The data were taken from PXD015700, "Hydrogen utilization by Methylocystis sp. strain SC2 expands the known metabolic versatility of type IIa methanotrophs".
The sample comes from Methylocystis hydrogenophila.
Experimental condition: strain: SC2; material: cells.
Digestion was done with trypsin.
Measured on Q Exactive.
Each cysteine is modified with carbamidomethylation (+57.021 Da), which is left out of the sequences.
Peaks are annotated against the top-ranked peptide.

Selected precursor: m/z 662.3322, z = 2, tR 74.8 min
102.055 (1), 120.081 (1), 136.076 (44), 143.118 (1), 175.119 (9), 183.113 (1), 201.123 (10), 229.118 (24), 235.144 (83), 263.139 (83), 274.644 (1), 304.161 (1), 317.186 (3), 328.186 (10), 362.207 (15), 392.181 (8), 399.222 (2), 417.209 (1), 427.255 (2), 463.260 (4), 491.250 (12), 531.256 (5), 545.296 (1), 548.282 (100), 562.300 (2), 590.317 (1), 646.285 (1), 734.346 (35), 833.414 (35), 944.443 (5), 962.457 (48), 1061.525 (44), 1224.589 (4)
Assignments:
y(1) +R	175.119
y(2) +E	304.161
y(4) +PF	548.282
y(6) +AD	734.346
y(7) +V	833.414
y(7)²⁺	417.209
y(8) +E	962.457
y(9) +V	1061.525
y(10) +Y	1224.589
b(2) +VY	263.139
b(3) +V	362.207
b(4) +E	491.250
b(5) +V	590.317
y(4)-NH3	531.256
y(5)-NH3	646.285
y(8)-H2O	944.443
a(2)	235.144
int(VE-CO)	201.123
int(VE)	229.118
int(VEV)	328.186
int(YVE)	392.181
int(VEVA)	399.222
imm E	102.055
imm F	120.081
imm Y	136.076
Possible sequences:
  VYVEVADPFER, probability 99%
Modifications: none | Theoretical neutral mass: 1322.6507 Da | Explained intensity: 98% | Bond coverage: 8 of 10 | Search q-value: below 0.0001 | Neutral mass: 1322.650 Da